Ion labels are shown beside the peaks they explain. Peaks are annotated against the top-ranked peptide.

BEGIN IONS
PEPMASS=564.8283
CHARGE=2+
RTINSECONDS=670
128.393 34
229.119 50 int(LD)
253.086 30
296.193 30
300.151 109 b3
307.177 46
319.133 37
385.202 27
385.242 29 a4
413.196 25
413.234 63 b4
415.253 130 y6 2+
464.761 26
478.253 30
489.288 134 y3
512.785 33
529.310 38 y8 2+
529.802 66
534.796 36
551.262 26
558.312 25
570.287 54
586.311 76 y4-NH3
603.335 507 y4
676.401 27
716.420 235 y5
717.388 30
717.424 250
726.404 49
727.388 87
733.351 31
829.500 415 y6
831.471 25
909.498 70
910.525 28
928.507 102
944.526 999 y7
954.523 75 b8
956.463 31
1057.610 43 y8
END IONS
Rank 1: ALDLINKWR (confidence 99%)
Modifications: none | Theoretical neutral mass: 1127.6451 Da | Precursor mass error: -2.7 ppm | Backbone bonds with an ion: 7 of 8 | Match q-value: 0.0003

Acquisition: Enzymatic digestion was performed using trypsin.